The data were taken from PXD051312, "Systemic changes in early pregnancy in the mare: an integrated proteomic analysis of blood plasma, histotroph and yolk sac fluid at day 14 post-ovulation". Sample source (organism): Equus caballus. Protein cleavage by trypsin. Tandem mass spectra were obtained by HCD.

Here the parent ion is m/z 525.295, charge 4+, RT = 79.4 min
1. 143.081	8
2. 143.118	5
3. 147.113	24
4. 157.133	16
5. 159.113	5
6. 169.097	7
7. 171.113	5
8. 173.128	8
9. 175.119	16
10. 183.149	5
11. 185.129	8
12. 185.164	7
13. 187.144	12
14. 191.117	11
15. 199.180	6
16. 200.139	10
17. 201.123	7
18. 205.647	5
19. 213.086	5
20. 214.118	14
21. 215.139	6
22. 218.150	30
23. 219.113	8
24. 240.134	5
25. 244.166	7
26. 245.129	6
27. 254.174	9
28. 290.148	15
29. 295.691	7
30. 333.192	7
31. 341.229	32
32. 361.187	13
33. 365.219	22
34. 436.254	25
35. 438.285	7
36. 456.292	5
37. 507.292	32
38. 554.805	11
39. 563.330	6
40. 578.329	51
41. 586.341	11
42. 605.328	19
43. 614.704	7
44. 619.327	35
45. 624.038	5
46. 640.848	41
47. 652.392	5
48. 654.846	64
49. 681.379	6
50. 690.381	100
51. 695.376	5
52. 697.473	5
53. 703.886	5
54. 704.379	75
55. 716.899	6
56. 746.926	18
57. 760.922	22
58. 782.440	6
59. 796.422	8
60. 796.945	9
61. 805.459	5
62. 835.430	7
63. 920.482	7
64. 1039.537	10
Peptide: ALRPPMSQAREAVIAAAFAK
Confidence: 99%
Close rivals: n/a
Mods: none
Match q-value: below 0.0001
Precursor neutral mass: 2097.151 Da
Residues whose order the peaks leave open: A1-L2, P5-M6, S7-R10
Interpreted peaks:
147.113: y1
218.150: y2
365.219: y3
436.254: y4
507.292: y5
578.329: y6
716.899: y14^2
185.129: b2
341.229: b3
438.285: b4
554.805: b10^2
619.327: b11^2
654.846: b12^2
704.379: b13^2
760.922: b14^2
200.139: y2-H2O
201.123: y2-NH3
695.376: b13-H2O^2
157.133: a2
143.081: internal AA
143.118: internal AV-CO
171.113: internal AV
191.117: internal AF-CO
214.118: internal AAA
219.113: internal AF
290.148: internal AAF
361.187: internal AAAF